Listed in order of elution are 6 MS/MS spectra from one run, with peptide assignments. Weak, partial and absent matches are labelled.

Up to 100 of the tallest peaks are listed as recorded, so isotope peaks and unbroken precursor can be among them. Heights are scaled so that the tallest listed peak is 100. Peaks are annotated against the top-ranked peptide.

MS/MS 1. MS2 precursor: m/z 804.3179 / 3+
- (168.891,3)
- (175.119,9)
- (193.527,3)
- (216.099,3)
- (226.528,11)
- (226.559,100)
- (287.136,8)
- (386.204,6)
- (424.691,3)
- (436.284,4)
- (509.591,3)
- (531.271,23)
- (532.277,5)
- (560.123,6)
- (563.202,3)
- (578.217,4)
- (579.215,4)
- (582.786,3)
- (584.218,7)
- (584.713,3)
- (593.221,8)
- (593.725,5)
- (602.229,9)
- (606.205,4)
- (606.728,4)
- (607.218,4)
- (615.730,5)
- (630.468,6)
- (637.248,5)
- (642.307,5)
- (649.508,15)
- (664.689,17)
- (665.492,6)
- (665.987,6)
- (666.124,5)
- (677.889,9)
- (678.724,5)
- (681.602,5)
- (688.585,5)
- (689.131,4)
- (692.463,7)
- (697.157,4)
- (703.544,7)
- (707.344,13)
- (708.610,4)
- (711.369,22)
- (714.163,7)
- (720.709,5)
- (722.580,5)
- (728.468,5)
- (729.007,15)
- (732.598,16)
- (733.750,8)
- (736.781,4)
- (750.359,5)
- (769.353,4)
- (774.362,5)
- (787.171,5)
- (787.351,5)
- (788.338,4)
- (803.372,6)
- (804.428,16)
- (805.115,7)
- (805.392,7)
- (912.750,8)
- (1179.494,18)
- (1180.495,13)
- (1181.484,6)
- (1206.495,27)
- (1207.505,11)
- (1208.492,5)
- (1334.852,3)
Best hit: none found

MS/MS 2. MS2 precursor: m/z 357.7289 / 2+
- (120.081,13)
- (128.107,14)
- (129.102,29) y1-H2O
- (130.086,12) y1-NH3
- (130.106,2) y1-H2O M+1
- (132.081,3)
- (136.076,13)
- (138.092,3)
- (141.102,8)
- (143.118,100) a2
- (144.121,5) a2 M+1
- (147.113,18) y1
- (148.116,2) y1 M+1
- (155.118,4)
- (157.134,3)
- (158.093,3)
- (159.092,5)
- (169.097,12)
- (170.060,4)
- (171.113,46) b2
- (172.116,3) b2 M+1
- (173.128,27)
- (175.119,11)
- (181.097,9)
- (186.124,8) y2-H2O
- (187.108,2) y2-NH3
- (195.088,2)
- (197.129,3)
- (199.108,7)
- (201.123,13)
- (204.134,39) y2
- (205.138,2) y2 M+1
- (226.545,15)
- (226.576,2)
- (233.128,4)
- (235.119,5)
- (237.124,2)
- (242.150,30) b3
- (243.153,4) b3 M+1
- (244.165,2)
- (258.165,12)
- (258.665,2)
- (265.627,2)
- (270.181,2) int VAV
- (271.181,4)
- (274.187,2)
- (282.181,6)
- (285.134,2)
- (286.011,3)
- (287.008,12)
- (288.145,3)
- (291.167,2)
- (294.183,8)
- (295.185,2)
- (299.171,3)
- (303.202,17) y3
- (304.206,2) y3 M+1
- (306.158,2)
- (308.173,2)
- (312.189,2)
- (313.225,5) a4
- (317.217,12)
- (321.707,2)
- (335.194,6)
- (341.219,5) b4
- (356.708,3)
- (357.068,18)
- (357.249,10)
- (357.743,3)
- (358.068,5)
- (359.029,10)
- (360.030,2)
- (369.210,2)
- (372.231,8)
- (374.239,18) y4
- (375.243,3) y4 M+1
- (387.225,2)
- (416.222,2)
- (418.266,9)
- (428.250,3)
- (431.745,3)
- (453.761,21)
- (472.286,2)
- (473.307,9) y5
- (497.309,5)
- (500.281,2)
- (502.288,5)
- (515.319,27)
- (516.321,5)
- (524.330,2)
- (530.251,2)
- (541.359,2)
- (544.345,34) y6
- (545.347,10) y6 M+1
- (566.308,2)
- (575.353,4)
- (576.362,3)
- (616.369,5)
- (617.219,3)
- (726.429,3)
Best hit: AVAVAVGK
Estimated confidence: strong
Close rivals: none

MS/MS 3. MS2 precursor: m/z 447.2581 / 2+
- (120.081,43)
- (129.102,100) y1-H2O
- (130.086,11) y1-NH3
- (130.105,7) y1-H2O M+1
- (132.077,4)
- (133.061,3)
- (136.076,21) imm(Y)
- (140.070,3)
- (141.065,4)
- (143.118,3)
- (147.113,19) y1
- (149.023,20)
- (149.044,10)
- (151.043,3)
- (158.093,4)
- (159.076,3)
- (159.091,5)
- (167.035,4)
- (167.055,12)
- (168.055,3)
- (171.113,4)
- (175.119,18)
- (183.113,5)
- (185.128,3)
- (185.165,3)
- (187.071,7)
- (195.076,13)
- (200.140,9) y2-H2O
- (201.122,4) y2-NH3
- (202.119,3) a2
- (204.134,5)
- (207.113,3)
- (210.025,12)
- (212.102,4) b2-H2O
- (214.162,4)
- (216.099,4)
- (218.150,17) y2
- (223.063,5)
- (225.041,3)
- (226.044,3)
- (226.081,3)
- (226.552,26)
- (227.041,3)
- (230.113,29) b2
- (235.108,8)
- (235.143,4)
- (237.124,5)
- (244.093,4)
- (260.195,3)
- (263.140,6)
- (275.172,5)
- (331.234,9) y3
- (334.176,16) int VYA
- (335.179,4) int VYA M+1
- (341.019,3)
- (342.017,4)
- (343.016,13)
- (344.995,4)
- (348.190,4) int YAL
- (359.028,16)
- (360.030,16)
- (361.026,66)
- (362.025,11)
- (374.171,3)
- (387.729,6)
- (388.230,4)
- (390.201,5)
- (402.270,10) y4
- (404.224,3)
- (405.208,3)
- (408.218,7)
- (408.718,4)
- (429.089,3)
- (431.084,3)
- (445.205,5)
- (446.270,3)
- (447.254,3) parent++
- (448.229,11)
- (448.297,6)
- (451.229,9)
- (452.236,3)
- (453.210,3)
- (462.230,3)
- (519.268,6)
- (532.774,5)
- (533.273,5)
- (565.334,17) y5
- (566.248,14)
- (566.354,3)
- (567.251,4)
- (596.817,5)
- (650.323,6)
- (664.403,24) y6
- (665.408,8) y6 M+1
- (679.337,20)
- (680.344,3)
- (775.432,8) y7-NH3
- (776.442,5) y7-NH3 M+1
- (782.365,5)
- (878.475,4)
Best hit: TQVYALAK
Estimated confidence: very strong
Close rivals: none
Looks chimeric with: FKGEAKLDFER (3+, m/z 447.24): y1 175.12, y3 451.23, b5 533.27, y5 679.34, y7 878.48

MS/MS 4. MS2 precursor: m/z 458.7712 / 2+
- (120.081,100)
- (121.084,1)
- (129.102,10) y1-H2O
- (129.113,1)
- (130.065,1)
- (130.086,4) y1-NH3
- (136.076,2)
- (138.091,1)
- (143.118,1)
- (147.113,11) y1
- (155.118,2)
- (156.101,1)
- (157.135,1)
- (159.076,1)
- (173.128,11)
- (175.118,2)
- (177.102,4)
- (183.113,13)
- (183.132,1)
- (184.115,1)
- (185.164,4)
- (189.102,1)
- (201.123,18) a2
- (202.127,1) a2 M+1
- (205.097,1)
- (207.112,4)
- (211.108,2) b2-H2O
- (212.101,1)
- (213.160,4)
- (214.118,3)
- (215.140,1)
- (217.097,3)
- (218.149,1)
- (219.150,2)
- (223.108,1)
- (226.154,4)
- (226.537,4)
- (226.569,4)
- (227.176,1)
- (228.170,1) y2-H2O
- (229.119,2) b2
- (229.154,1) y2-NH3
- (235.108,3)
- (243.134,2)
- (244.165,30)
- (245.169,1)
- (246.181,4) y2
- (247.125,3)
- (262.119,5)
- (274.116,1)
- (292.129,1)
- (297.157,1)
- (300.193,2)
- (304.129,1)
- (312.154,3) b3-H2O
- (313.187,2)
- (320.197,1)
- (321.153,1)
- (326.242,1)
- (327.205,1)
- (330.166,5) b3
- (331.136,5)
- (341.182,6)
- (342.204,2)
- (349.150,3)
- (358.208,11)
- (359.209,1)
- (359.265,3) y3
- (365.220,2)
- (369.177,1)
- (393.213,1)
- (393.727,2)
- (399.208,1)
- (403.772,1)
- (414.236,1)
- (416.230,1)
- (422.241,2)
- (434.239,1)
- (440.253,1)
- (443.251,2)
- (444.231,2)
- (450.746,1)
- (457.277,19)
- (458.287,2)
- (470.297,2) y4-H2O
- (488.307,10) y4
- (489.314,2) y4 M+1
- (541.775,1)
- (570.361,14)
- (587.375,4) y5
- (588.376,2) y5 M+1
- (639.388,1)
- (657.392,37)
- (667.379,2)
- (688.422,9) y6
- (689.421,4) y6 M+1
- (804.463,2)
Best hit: EVTVELVK
Estimated confidence: strong
Close rivals: none

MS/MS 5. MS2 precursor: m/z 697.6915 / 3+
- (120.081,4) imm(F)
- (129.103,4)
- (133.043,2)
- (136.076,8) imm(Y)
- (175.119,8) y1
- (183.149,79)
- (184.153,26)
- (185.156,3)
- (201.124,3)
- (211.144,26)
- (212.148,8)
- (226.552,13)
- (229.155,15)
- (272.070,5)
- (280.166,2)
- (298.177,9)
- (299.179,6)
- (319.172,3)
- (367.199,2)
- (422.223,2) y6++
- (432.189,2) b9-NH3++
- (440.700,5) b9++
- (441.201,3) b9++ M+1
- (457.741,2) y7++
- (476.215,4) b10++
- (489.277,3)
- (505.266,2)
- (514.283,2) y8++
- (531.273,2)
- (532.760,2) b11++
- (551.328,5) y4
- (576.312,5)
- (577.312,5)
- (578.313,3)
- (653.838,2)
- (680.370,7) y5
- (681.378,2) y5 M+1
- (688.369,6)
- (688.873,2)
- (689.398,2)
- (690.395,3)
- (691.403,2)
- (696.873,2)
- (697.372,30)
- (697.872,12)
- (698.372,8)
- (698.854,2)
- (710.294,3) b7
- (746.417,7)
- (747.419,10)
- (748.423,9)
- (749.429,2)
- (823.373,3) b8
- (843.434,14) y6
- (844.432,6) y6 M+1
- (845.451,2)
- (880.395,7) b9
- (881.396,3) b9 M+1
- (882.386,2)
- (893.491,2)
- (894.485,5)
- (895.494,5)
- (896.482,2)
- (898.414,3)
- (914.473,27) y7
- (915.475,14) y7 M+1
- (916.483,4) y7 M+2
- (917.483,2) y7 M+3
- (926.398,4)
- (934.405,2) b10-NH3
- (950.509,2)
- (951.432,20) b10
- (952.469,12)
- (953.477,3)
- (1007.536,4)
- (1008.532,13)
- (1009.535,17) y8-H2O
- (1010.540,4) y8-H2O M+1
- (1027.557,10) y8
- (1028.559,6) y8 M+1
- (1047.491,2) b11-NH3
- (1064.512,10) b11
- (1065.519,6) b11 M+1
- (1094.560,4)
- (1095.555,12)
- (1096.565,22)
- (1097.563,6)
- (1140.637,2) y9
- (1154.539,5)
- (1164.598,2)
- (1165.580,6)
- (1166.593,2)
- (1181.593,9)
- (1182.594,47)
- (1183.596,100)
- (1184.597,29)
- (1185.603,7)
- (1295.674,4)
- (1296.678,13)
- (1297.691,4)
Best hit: NGEHASNLGALIAYEFTKR
Estimated confidence: very strong
Close rivals: none

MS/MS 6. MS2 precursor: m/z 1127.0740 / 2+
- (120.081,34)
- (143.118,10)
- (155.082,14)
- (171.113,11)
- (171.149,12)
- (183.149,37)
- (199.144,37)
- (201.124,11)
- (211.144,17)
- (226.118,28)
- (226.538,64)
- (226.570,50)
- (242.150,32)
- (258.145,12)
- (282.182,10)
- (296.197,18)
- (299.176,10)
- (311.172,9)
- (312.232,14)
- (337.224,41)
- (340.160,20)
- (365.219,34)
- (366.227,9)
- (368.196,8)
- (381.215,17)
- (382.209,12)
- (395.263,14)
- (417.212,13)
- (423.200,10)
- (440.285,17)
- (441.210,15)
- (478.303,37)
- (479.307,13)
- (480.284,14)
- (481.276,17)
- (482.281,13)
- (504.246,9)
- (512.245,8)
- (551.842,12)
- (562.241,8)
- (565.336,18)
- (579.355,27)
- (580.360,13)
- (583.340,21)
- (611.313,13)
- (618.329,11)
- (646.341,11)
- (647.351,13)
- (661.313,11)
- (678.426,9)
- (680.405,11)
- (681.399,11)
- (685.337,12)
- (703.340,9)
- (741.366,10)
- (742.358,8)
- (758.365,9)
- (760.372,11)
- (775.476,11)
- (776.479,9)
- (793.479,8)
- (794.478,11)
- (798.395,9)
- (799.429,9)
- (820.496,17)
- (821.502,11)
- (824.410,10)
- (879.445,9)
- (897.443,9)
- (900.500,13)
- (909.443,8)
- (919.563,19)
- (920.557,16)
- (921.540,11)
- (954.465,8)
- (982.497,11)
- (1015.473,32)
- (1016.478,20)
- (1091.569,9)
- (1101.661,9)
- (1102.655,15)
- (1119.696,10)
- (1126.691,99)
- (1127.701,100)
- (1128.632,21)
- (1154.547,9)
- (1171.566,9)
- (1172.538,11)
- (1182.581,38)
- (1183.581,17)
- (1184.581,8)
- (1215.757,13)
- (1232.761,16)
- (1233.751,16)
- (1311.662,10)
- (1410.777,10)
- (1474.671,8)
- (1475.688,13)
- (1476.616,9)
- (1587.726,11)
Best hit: none found

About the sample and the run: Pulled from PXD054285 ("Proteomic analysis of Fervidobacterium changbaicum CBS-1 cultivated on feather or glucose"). Taxonomy: Fervidobacterium changbaicum. Sample conditions: strain: CBS-1; genome: CP026721. Digested with trypsin. The peptides were measured on Orbitrap Exploris 480.